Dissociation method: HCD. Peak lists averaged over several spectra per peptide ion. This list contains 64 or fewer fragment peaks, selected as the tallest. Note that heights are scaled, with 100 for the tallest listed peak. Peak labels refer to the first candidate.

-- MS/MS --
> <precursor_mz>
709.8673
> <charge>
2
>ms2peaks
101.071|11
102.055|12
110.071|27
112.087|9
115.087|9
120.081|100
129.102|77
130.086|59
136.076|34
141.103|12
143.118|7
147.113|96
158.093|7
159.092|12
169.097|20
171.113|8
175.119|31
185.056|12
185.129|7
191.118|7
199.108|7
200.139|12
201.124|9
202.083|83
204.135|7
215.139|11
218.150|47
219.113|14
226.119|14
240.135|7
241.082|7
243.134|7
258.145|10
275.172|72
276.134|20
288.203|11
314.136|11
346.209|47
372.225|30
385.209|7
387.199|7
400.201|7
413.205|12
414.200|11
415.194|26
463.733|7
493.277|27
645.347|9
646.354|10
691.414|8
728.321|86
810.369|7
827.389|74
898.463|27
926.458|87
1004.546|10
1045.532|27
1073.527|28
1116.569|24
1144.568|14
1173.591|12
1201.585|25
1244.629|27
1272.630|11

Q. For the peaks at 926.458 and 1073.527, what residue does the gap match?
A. The gap is 147.069, which matches phenylalanine (F), residue mass 147.068.

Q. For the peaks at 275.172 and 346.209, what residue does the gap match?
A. The observed gap, 71.037, agrees with the residue mass of alanine (A), 71.037.

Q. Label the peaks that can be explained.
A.
- y1, 147.113
- y2, 218.150
- y3, 275.172
- y4, 346.209
- y5, 493.277
- y7, 691.414
- y10, 1004.546
- y12 2+, 645.347
- b3, 415.194
- b6, 728.321
- b7, 827.389
- b7 2+, 414.200
- b8, 926.458
- b8 2+, 463.733
- b9, 1073.527
- b10, 1144.568
- b11, 1201.585
- b12, 1272.630
- y1-H2O, 129.102
- y1-NH3, 130.086
- y2-H2O, 200.139
- y2-NH3, 201.124
- y3-NH3, 258.145
- b2-H2O, 241.082
- b7-NH3, 810.369
- a1, 102.055
- a3, 387.199
- a8, 898.463
- a9, 1045.532
- a10, 1116.569
- a11, 1173.591
- a12, 1244.629
- PT-CO internal, 171.113
- FA-CO internal, 191.118
- PT internal, 199.108
- FA internal, 219.113
- FAG internal, 276.134
- PTD internal, 314.136
- PTDV internal, 413.205
- R-NH3 immonium, 112.087
- F immonium, 120.081

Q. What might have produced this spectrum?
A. EERPTDVVFAGAK
ID confidence: 99%
Alternative assignments: none

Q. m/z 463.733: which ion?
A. m/z 463.733 is due to b8 2+, that is, the first 8 residues (EERPTDVV), charge 2+.